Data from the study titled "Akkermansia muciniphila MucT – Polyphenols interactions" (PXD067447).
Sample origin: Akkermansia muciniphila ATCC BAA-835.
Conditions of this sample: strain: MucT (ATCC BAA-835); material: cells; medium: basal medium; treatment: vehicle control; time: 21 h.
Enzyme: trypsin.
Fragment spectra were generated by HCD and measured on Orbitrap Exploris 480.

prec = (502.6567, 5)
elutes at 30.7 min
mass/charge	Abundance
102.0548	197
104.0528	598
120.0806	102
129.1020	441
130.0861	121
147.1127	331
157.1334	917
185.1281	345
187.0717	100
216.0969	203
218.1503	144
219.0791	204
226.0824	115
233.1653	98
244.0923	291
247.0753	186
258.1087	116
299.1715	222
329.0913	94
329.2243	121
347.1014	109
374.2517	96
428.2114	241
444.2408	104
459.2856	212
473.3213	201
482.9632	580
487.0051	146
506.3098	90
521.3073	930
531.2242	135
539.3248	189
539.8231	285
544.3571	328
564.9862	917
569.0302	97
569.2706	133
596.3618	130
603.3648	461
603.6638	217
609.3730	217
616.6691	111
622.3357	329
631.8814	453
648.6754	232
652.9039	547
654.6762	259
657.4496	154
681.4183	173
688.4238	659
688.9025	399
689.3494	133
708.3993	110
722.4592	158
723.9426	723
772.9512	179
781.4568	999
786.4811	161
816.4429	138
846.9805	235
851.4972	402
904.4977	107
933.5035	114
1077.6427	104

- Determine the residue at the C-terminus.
  The residue is lysine (K).

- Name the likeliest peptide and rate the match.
  ALNECNGDMDAAVKYLREKGIAK
Probability: 99%

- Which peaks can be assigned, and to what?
  781.4568 y14++ | 521.3073 y14+++ | 157.1334 a2 | 564.9862 y15+++ | 723.9426 y13++ | 688.4238 y12++ | 104.0528 immonium M | 482.9632 y13+++ | 652.9039 y11++ | 129.1020 y1-H2O | 185.1281 b2 | 147.1127 y1 | 622.3357 y17+++ | 244.0923 int NE | 428.2114 b4 | 846.9805 y15++ | 299.1715 b3 | 459.2856 y12+++ | 219.0791 int DM-CO | 216.0969 int NE-CO | 102.0548 immonium E | 539.3248 y9++ | 247.0753 int DM | 218.1503 y2 | 531.2242 b5 | 130.0861 y1-NH3 | 258.1087 int DAA | 226.0824 int NE-H2O | 347.1014 int NEC | 904.4977 y16++ | 1077.6427 y9 | 187.0717 int DA | 329.0913 int NEC-H2O

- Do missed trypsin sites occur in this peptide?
  Missed cleavage count: 3; located after K14, R17 and K19.

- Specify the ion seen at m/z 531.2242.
  The identity of the m/z 531.2242 peak is b5: the first 5 residues (ALNEC), charge 1+.

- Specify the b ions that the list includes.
  b2, b3, b4 and b5.